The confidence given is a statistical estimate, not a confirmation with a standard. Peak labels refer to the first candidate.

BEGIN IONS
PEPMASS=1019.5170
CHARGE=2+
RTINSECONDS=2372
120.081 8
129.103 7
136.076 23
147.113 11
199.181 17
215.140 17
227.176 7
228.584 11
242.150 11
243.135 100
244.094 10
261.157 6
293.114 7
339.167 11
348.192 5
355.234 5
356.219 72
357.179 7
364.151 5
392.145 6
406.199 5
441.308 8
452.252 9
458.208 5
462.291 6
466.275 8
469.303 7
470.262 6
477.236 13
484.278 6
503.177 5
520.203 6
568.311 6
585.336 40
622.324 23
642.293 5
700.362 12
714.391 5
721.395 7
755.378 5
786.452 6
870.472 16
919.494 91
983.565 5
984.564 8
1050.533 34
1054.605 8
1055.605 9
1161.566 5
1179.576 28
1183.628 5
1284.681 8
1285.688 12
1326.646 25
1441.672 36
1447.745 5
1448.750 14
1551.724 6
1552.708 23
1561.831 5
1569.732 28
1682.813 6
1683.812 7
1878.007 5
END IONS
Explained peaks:
147.113: y1
462.291: y4
622.324: y5
721.395: y6
919.494: y8
1050.533: y9
1179.576: y10
1326.646: y11
1441.672: y12
1569.732: y13
1682.813: y14
243.135: b2
356.219: b3
469.303: b4
129.103: y1-H2O
1161.566: y10-H2O
1551.724: y13-H2O
1552.708: y13-NH3
215.140: a2
441.308: a4
199.181: int. LI-CO
227.176: int. LI
242.150: int. IQ
244.094: int. QD
355.234: int. LIQ
357.179: int. IQD
392.145: int. DFE
458.208: int. PTVC(cam)
470.262: int. LIQD
484.278: int. ELIQ
520.203: int. QDFE
120.081: imm F
1683.812: y14 13C
Best hit: IELIQDFEMPTVC(cam)TTIK - firm
Mods: carbamidomethylation on C13; Calculated monoisotopic mass: 2037.0163 Da; Error: +1.6 ppm; Share of listed intensity explained: 69%; Bonds covered: 12 of 16; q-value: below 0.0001; Protein: Nucleolar protein 10 (NOL10, Q9BSC4); Residues: 43-59; Order not fixed by the main ion series: I1-E2, P10-T11, T14-I16

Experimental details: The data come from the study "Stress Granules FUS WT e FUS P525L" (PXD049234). Organism(s): Homo sapiens. Recorded for this sample: material: stress granule immunoprecipitate; genotype: FUS wild type; treatment: anti-GFP pull-down (GFP-G3BP1); stress: sodium arsenite 0.5 mM. Proteolysis: trypsin. MS instrument: Orbitrap Exploris 480 | fragmentation: HCD.